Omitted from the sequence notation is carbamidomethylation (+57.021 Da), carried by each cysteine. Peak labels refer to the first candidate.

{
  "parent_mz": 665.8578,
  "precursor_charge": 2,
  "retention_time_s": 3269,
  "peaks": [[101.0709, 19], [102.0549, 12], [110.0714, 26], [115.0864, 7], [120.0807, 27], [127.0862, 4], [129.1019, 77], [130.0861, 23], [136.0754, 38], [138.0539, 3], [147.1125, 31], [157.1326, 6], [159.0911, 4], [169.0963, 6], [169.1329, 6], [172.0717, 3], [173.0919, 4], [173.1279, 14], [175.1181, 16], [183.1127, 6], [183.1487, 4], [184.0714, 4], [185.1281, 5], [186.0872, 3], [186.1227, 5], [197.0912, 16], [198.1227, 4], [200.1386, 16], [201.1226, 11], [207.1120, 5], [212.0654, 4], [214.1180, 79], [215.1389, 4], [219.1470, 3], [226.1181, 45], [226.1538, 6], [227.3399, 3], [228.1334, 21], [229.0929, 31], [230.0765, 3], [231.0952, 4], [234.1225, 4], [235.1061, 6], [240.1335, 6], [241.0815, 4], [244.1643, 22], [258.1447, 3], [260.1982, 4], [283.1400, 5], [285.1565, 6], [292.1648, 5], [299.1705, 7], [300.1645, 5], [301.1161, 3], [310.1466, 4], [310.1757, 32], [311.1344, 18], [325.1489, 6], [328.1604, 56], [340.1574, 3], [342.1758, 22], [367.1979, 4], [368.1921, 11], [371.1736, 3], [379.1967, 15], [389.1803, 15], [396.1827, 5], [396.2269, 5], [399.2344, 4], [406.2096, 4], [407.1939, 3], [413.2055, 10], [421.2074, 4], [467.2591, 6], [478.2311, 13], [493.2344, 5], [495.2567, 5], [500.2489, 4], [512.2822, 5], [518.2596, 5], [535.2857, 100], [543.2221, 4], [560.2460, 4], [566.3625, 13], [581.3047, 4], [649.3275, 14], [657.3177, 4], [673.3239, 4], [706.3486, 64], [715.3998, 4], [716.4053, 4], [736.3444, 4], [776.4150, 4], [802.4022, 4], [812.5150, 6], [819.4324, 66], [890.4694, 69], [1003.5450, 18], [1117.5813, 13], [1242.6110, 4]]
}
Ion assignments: 101.0709 [immonium Q]; 129.1019 [y1-H2O+]; 130.0861 [y1-NH3+]; 136.0754 [immonium Y]; 147.1125 [y1+]; 157.1326 [internal-LA-CO]; 172.0717 [internal-GN]; 185.1281 [internal-LA]; 186.1227 [a2+]; 197.0912 [b2-NH3+]; 198.1227 [internal-PQ-CO]; 200.1386 [internal-NL-CO]; 214.1180 [b2+]; 226.1181 [internal-PQ]; 228.1334 [internal-NL]; 229.0929 [internal-NN]; 285.1565 [internal-IGN]; 292.1648 [y2-H2O+]; 299.1705 [internal-NLA]; 300.1645 [a3+]; 310.1466 [b3-H2O+]; 310.1757 [y2+]; 311.1344 [b3-NH3+]; 328.1604 [b3+]; 340.1574 [internal-NPQ]; 342.1758 [internal-NNL]; 389.1803 [internal-PQY]; 421.2074 [y3-NH3+]; 495.2567 [b5-NH3+]; 512.2822 [b5+]; 518.2596 [y4-NH3+]; 535.2857 [y4+]; 649.3275 [y5+]; 706.3486 [y6+]; 802.4022 [y7-NH3+]; 819.4324 [y7+]; 890.4694 [y8+]; 1003.5450 [y9+]
Proposed peptide: VNNLAIGNPQYK
P(correct): 99%
Mods: none
Molecular formula: C59H95N17O18
Calculated monoisotopic mass: 1329.7041 Da
Bonds covered: 9 of 11
Neutral mass: 1329.701 Da

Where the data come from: The sample was taken from Mytilus edulis. Experimental condition: material: digestive gland mitochondria; extract: phosphoprotein enrichment; treatment: hypoxia-reoxygenation (10 min anoxia, 15 min reoxygenation). The proteins underwent trypsin digestion. The spectra were recorded on Q Exactive.